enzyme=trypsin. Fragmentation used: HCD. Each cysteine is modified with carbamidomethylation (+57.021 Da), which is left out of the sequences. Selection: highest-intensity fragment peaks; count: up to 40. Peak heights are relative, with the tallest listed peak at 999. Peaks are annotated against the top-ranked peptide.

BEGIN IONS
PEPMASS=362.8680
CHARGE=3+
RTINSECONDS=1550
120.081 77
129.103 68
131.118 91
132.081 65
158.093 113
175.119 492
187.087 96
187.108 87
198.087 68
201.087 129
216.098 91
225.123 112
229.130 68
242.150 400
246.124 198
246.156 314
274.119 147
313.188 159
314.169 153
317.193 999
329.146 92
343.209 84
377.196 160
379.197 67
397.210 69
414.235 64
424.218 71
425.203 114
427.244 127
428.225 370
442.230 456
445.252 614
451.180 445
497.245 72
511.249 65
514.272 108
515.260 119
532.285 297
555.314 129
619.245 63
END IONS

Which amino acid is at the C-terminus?
Arginine, R.

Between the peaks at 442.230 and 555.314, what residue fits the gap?
A difference of 113.084 is observed; it matches leucine or isoleucine (L/I), residue mass 113.084.

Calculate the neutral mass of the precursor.
Using (m/z − 1.00728) × 3, the mass is 1085.582 Da.

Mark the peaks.
175.119: y1, 246.156: y2, 317.193: y3, 445.252: y4, 532.285: y5, 242.150: b2, 313.188: b3, 442.230: b4, 555.314: b5, 158.093: y1-NH3, 229.130: y2-NH3, 427.244: y4-H2O, 428.225: y4-NH3, 514.272: y5-H2O, 515.260: y5-NH3, 379.197: y7-NH3++, 225.123: b2-NH3, 424.218: b4-H2O, 425.203: b4-NH3, 414.235: a4, 198.087: int(SQ-H2O), 201.087: int(AE), 216.098: int(SQ), 314.169: int(AEI), 329.146: int(QAE)

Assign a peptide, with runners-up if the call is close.
LQAEISQAAR
Reliability: near certain
Next best: none close

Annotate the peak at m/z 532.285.
At m/z 532.285 the ion is y5, which denotes the last 5 residues (SQAAR), charge 1+.